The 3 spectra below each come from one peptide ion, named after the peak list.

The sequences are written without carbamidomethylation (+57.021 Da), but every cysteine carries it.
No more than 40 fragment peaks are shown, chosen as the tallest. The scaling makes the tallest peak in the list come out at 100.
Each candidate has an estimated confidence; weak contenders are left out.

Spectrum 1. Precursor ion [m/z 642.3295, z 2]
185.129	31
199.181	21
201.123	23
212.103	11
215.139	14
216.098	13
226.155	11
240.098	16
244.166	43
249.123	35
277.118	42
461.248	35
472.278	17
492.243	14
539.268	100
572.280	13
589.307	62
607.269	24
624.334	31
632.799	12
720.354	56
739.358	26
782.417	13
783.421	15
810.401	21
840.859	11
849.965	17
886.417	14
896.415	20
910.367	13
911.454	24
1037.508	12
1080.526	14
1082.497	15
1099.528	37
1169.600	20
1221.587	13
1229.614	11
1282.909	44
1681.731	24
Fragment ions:
y(7) 739.358
y(8) 810.401
y(9) 911.454
y(11) 1099.528
b(2) 185.129
y(11)-NH3 1082.497
a(3) 244.166
Proposed sequence: ALSTTASTAAFDK
Match confidence: 0.90
Bonds covered: 4 of 12; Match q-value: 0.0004

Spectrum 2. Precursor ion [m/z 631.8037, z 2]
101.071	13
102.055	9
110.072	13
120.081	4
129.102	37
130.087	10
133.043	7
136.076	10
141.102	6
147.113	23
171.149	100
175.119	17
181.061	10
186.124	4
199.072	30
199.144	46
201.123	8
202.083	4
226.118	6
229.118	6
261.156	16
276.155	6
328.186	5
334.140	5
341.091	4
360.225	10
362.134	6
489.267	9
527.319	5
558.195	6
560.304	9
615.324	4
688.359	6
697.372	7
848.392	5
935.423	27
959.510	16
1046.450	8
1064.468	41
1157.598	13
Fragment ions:
y(1) 147.113
y(2) 261.156
y(3) 360.225
y(4) 489.267
y(5) 560.304
y(6) 688.359
y(7) 848.392
y(8) 935.423
y(9) 1064.468
b(2) 199.144
b(3) 328.186
y(1)-H2O 129.102
y(1)-NH3 130.087
y(9)-H2O 1046.450
a(2) 171.149
VE-CO internal 201.123
VE internal 229.118
immonium Q 101.071
immonium E 102.055
immonium C(cam) 133.043
Proposed sequence: VVESCQAEVNK
Match confidence: 0.99
Bonds covered: 9 of 10; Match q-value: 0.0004

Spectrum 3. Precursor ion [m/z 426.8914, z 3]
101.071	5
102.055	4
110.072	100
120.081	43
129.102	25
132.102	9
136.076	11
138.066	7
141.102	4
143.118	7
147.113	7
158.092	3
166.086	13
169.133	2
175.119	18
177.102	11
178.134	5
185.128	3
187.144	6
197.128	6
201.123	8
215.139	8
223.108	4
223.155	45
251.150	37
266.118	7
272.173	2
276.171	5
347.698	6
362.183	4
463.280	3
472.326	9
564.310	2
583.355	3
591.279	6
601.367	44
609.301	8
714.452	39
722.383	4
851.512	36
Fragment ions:
y(1) 147.113
y(5) 609.301
y(6) 722.383
b(2) 201.123
y(1)-H2O 129.102
y(5)-H2O 591.279
immonium Q 101.071
Proposed sequence: SLQDLIDSLM(ox)K
Match confidence: 0.90
Bonds covered: 4 of 10; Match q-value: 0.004

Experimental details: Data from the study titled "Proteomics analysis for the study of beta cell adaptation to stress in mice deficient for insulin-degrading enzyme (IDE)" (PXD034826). Organism(s): Mus musculus. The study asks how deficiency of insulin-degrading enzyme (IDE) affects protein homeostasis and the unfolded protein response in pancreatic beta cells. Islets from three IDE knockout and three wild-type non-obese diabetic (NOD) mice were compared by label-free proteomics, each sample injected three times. Islets (~100 per mouse) lysed in RIPA, ethanol-precipitated, reduced/alkylated (TCEP/CAA), trypsin digested; nanoLC on 50 cm C18 column, 180 min gradient, Q Exactive Plus, top-10 data-dependent HCD, triplicate injections. Peptides were produced with trypsin as the protease. Note that fragments of known charge are reported as if singly charged.